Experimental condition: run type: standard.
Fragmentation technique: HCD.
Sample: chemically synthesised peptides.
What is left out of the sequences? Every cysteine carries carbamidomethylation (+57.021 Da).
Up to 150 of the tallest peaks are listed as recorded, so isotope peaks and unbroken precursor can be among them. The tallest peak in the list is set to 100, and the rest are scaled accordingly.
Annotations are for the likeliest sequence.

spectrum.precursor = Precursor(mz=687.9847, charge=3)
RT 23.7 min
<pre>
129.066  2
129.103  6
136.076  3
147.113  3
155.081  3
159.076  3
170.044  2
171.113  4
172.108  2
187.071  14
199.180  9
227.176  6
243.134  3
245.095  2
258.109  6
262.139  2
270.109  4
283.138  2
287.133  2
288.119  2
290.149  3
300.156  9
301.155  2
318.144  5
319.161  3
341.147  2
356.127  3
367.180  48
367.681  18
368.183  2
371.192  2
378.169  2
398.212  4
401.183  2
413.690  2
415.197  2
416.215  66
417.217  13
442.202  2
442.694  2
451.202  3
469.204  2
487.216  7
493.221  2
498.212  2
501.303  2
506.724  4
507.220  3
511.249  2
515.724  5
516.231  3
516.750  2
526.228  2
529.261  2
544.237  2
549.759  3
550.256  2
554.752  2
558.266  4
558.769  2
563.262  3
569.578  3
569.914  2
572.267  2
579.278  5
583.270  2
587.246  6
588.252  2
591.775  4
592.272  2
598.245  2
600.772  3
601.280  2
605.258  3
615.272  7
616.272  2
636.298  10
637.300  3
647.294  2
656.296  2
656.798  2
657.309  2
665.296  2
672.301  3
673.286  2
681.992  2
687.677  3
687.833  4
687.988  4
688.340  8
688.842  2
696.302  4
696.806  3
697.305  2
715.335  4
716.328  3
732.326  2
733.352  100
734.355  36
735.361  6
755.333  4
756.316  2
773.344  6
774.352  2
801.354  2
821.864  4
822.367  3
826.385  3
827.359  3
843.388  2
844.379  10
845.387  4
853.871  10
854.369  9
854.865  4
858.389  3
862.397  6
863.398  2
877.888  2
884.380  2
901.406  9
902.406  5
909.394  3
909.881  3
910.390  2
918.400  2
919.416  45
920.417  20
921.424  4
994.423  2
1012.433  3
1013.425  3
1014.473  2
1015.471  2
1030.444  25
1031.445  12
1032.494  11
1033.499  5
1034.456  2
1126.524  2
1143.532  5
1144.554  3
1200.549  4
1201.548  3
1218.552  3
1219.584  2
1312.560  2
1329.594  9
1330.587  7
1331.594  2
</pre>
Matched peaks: 129.066 int AG; 129.103 y(1)-H2O; 136.076 Y immonium; 147.113 y(1); 155.081 int PG; 159.076 int GT; 171.113 int LG; 187.071 int GE; 243.134 int EL; 258.109 int EQ; 262.139 y(2); 270.109 int PGD; 283.138 b(3)-H2O; 287.133 int QGT; 300.156 int GEL; 301.155 b(3); 318.144 int PGY; 319.161 y(3); 341.147 b(4)-NH3; 367.180 y(7)++; 367.681 y(7)++ 13C; 368.183 y(7)++ 13C2; 371.192 int AGEL; 378.169 b(8)-H2O++; 413.690 b(9)-H2O++; 415.197 int PGYP; 416.215 y(4); 417.217 y(4) 13C; 442.202 b(10)-H2O++; 442.694 b(10)-NH3++; 451.202 b(10)++; 469.204 b(5)-H2O; 487.216 b(5); 506.724 b(11)-H2O++; 507.220 b(11)-NH3++; 515.724 b(11)++; 516.750 y(10)++; 563.262 b(12)-H2O++; 572.267 b(12)++; 579.278 y(5); 587.246 int PGYPGD; 588.252 int PGYPGD 13C; 591.775 b(13)-H2O++; 592.272 b(13)-H2O++ 13C; 598.245 b(6)-NH3; 600.772 b(13)++; 615.272 b(6); 616.272 b(6) 13C; 636.298 y(6); 637.300 y(6) 13C; 656.296 b(14)-H2O++; 656.798 b(14)-H2O++ 13C; 665.296 b(14)++; 672.301 b(7); 687.988 precursor+++; 715.335 y(7)-H2O; 716.328 y(7)-NH3; 733.352 y(7); 734.355 y(7) 13C; 735.361 y(7) 13C2; 755.333 b(8)-H2O; 756.316 b(8)-NH3; 773.344 b(8); 774.352 b(8) 13C; 827.359 b(9)-NH3; 844.379 b(9); 845.387 b(9) 13C; 862.397 y(8); 863.398 y(8) 13C; 884.380 b(10)-NH3; 901.406 b(10); 902.406 b(10) 13C; 919.416 y(9); 920.417 y(9) 13C; 921.424 y(9) 13C2; 1012.433 b(11)-H2O; 1013.425 b(11)-NH3; 1030.444 b(11); 1031.445 b(11) 13C; 1032.494 y(10); 1033.499 y(10) 13C; 1143.532 b(12); 1200.549 b(13); 1201.548 b(13) 13C; 1218.552 y(12); 1312.560 b(14)-NH3; 1329.594 b(14); 1330.587 b(14) 13C; 1331.594 b(14) 13C2
Putative IDs:
- GDKGEQGTAGELGEPGYPGDK (very strong, 99%)
Calculated mass: 2060.9287 Da | Cleavages seen: 17 of 20 | Measured neutral mass: 2060.932 Da | Stretches of unproven order: G1-K3, G4-E5